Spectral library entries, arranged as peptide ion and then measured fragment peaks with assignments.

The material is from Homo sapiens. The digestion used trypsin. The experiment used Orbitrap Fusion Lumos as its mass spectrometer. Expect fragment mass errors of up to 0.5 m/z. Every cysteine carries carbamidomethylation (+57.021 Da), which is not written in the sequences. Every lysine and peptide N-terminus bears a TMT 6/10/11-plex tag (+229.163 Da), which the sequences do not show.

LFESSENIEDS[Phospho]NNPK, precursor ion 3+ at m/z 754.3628
376.36  821 = y1+
443.31  1691 = y6-H3PO4++
473.28  10000 = y2+
474.21  1733 = y2+ M+1
490.21  539 = b2+
492.09  411
499.06  364
507.89  374 = y7-H3PO4++
518.81  386 = b7++
556.71  713 = y7++
566.51  338 = b8-H2O++
575.62  1837 = b8++
587.37  1154 = y3+
612.90  395
619.06  775
623.44  600
628.61  627
631.09  448 = b9-H2O++
640.05  1270 = b9++
688.78  856
705.19  3525
710.31  1710
734.21  1007
735.34  1689
736.59  5278
742.91  1749
744.22  761
745.42  1403
793.41  348 = b5+
837.72  1412 = b12++ or y13-H3PO4++
846.07  1785 = b13-H3PO4++
868.57  338 = y5+
872.28  322
885.47  1100 = y6-H3PO4+
886.76  2382 = y13++
895.00  5679 = b13++
922.44  751 = b6+
1036.45  1338 = b7+
1149.59  1858 = b8+
1278.98  1425
Probability: 99%

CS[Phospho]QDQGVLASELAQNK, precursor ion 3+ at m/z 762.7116
313.33  982
376.19  3379 = y1+
383.10  731
401.20  939
472.26  693 = y2-H2O+
473.30  1678 = y2-NH3+
490.31  6196 = y2+
491.31  1733 = y2+ M+1
493.22  684 = b6++
529.05  1050
542.95  3574 = b7++
585.48  854
599.62  6816 = b8++
601.30  2306 = y3-NH3+
602.40  867 = y3-NH3+ M+1
618.40  5908 = y3+
619.42  1819 = y3+ M+1
635.06  10000 = b9++
669.46  2129 = b10-H2O++
672.37  2228 = y4-NH3+
673.47  1324
689.43  4077 = y4+
690.52  2028 = y4+ M+1
713.74  2271
743.13  4294 = b11++
745.02  6343
750.87  1517
753.96  1586
799.36  3916 = b12++
800.06  3521
802.51  1556 = y5+
803.69  868 = y5+ M+1
835.22  7646 = b13++
928.38  679 = b5+
956.36  4788 = b15++
1084.39  3076 = b7+
1085.41  1543 = b7+ M+1
1197.70  1230
1268.56  1559 = b9+
1269.63  692 = b9+ M+1
Probability: 99%

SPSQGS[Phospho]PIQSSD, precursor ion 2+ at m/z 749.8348
272.12  557
290.16  632 = y3-H2O+
308.19  2476 = y3+
317.26  2571 = b1+
339.35  497
383.13  555
400.13  497
418.17  2208 = y4-H2O+
419.11  644
436.20  3999 = y4+
483.55  845
501.39  2230 = b3+
518.52  677
532.32  2296 = y5-NH3+
547.40  6055
590.97  2346
596.36  6118
616.44  2117
629.50  4707 = b4+
639.84  6421
646.40  5298 = y6+
665.42  5122
674.45  2874
691.99  3799
717.20  6104
725.40  5269
731.85  10000
740.91  5962 = parent-H2O++
755.42  4080 = b6-H3PO4+
772.41  679 = y8-H3PO4+
813.35  753 = y7+
853.38  1179 = b6+ or y8-NH3+
870.32  2234 = y8+
965.57  2075 = b8-H3PO4+
998.46  1010 = y9+
1063.54  9585 = b8+
1093.57  909 = b9-H3PO4+
1182.45  2384 = y11+
1191.76  8018 = b9+
1278.66  497 = b10+
Probability: 99%